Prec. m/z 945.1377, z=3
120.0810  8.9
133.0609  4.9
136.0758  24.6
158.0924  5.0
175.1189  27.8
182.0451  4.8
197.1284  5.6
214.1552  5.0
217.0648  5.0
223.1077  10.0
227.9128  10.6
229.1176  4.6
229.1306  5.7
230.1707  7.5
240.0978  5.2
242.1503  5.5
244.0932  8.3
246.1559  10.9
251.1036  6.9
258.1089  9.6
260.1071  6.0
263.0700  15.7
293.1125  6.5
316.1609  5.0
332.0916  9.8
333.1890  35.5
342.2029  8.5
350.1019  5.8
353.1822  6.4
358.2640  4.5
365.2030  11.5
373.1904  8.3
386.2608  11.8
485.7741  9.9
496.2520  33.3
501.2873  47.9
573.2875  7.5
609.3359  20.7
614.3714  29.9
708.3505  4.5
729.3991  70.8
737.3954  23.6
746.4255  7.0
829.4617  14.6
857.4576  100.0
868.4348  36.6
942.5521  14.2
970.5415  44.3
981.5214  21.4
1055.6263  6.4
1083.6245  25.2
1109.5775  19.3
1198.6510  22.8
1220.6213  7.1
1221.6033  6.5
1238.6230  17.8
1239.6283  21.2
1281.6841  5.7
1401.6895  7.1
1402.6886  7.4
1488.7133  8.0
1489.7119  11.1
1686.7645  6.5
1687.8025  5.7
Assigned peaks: [(175.1189, "y1 +R"), (246.1559, "y2 +A"), (333.1890, "y3 +S"), (496.2520, "y4 +Y"), (609.3359, "y5 +L"), (737.3954, "y6 +Q"), (868.4348, "y7 +M"), (981.5214, "y8 +L"), (1109.5775, "y9 +Q"), (1238.6230, "y10 +E"), (1401.6895, "y11 +Y"), (1488.7133, "y12 +S"), (386.2608, "b2 +[TMT6plex]-GV"), (501.2873, "b3 +D"), (614.3714, "b4 +L"), (729.3991, "b5 +D"), (857.4576, "b6 +Q"), (970.5415, "b7 +L"), (1083.6245, "b8 +L"), (1198.6510, "b9 +D"), (158.0924, "y1-NH3"), (229.1306, "y2-NH3"), (316.1609, "y3-NH3"), (1220.6213, "y10-H2O"), (1221.6033, "y10-NH3"), (1281.6841, "b10-CH4SO"), (358.2640, "a2"), (829.4617, "a6"), (942.5521, "a7"), (1055.6263, "a8"), (214.1552, "internal QL-CO"), (223.1077, "internal SY-CO"), (229.1176, "internal DL"), (240.0978, "internal EQ-H2O"), (242.1503, "internal QL"), (244.0932, "internal DQ"), (251.1036, "internal SY"), (258.1089, "internal EQ"), (260.1071, "internal MQ"), (263.0700, "internal DM[Oxidation]"), (293.1125, "internal YE"), (332.0916, "internal DM[Oxidation]S-H2O"), (342.2029, "internal LLD"), (350.1019, "internal DM[Oxidation]S"), (373.1904, "internal QLM"), (136.0758, "immonium Y"), (230.1707, "whole tag"), (1239.6283, "y10 M+1"), (1402.6886, "y11 M+1"), (1489.7119, "y12 M+1")]
Rank 1: [TMT6plex]-GVDLDQLLDM[Oxidation]SYEQLMQLYSAR (firm, 99%)
Modified residues: a TMT 6/10/11-plex tag on the N-terminus and oxidation on M10; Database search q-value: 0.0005; Taxon: Homo sapiens; Precursor neutral mass: 2832.391 Da; Order not shown by the fragments: G1-V2

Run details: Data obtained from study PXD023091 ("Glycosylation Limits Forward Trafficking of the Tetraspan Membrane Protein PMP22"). The analysed material came from Homo sapiens. Experimental condition: strain: HEK293; material: cell lysate; treatment: anti-myc co-immunoprecipitation (PMP22 bait); extract: anti-myc immunoprecipitate; method: TMT 6-plex, MudPIT LC-MS/MS. Digestion protease: trypsin. Fragmentation technique: HCD.